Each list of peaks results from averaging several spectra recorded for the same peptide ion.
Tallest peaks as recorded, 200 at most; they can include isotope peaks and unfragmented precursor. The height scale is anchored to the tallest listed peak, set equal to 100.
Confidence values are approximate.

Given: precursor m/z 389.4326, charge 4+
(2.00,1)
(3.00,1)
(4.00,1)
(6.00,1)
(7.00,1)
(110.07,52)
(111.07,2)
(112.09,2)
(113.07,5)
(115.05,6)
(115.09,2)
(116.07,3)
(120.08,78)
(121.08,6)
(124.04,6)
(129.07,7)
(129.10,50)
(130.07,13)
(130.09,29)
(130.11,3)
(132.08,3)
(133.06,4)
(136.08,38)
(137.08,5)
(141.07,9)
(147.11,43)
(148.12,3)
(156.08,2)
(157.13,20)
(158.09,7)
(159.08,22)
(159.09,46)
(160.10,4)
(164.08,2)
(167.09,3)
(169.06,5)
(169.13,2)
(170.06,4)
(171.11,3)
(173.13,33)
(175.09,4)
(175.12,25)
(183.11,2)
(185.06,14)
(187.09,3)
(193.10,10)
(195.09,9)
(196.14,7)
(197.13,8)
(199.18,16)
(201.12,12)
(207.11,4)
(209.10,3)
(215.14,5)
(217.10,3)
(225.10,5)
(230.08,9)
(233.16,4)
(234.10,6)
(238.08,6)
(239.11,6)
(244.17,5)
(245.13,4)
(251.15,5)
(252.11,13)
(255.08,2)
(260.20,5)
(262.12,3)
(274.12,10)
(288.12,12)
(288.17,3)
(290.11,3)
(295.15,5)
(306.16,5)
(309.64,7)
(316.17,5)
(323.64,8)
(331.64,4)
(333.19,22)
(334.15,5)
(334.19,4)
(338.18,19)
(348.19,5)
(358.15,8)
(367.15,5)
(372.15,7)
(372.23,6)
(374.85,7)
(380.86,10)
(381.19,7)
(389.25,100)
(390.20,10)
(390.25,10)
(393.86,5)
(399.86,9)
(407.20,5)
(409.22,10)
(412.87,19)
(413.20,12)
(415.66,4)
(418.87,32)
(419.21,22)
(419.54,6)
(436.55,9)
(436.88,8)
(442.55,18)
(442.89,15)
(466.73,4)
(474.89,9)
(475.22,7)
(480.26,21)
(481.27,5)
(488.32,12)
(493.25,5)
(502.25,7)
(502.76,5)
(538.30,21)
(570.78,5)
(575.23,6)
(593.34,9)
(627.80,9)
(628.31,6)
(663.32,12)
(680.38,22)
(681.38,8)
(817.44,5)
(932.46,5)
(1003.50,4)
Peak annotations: 110.07 is imm. H, 111.07 is imm. H isotope, 115.05 is GG internal, 120.08 is imm. F, 121.08 is imm. F isotope, 129.07 is AG internal, 129.10 is y1-H2O, 130.09 is y1-NH3, 130.11 is y1-H2O isotope, 147.11 is y1, 148.12 is y1 isotope, 159.09 is imm. W, 160.10 is imm. W isotope, 167.09 is GH-CO internal, 173.13 is SL-CO internal, 183.11 is SL-H2O internal, 195.09 is GH internal, 201.12 is SL internal, 209.10 is HA internal, 225.10 is HS internal, 230.08 is b2, 252.11 is GGH internal, 306.16 is FW-CO internal, 316.17 is y2-NH3, 333.19 is y2, 334.15 is FW internal, 334.19 is y2 isotope, 338.18 is HSL internal, 348.19 is SLF internal, 380.86 is y9+++, 381.19 is y9+++ isotope, 399.86 is y10+++, 409.22 is y6++, 418.87 is y11+++, 419.21 is y11+++ isotope, 419.54 is y11+++ 2nd isotope, 442.55 is y12+++, 442.89 is y12+++ isotope, 466.73 is y7++, 480.26 is y3, 481.27 is y3 isotope, 493.25 is y8-H2O++, 502.25 is y8++, 502.76 is y8++ isotope, 570.78 is y9++, 593.34 is y4, 627.80 is y11++, 628.31 is y11++ isotope, 663.32 is y12++, 680.38 is y5, 681.38 is y5 isotope, 817.44 is y6, 932.46 is y7, 1003.50 is y8
Candidates: {"NN(deam)AGGHAN(deam)HSLFWK": 0.65, "N(deam)NAGGHAN(deam)HSLFWK": 0.30}
Too few site-determining ions to place the modification firmly.
From protein: Superoxide dismutase [Mn] (sodA, P00448)
Organism: Escherichia coli

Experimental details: Sample: Escherichia coli. Note that fragmentation was by HCD.